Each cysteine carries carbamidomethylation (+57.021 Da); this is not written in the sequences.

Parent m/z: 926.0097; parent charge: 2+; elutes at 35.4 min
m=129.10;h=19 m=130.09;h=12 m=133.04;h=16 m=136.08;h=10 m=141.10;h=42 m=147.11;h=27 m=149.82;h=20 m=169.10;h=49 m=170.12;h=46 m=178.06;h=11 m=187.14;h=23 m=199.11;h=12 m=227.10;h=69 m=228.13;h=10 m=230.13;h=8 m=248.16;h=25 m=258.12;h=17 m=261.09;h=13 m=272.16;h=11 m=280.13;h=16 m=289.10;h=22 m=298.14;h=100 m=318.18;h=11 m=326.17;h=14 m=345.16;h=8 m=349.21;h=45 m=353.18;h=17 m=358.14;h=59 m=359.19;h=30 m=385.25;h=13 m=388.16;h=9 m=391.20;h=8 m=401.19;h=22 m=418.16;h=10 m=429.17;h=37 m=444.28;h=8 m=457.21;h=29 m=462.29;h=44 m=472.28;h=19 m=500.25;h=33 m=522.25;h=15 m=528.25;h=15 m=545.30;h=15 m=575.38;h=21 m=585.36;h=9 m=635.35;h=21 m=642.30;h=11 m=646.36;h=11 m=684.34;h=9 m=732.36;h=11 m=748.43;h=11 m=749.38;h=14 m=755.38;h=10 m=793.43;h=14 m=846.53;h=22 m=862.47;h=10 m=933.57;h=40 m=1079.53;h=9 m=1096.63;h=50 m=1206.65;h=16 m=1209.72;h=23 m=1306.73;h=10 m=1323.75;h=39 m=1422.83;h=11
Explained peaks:
mz,ion
298.14,b3
227.10,internal-PE
358.14,internal-PEM
1096.63,y9
169.10,b2
349.21,y3
462.29,y4
141.10,a2
933.57,y8
1323.75,y11
500.25,a5
359.19,internal-SGK(+86.04)
457.21,internal-PEMV
147.11,y1
248.16,y2
1209.72,y10
846.53,y7
575.38,y5
472.28,internal-SGK(+86.04)I
129.10,y1-H2O
280.13,b3-H2O
522.25,internal-YSGK(+86.04)
528.25,b5
793.43,b14-H2O(2+)
385.25,internal-GK(+86.04)I
261.09,internal-EM
130.09,y1-NH3
199.11,internal-PE-CO
272.16,internal-GK(+86.04)
1422.83,y12
642.30,b6
228.13,internal-NL
755.38,b7
1306.73,y11-NH3
136.08,imm Y
684.34,internal-PEMVNL
345.16,internal-MVN
391.20,internal-NLY
444.28,y4-H2O
Hits:
  APEMVNLYSGK(+86.04)IITTK [90%]
Modifications: hydroxyisobutyrylation on K11 | Formula: C83H139N19O26S | Mass error: +10.2 ppm | Intensity explained: 71% | Bonds covered: 13 of 15 | Source protein: AP2-associated protein kinase 1 (Aak1, Q3UHJ0) | Protein positions: 227-242 | Taxon: Mus musculus | Order taken from the database: A1-P2, G10-K11

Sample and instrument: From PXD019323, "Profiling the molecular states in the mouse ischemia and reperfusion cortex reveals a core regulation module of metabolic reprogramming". Taxonomy: Mus musculus. Proteolytic enzyme: trypsin. Tandem mass spectra were obtained on Q Exactive Plus by means of HCD fragmentation.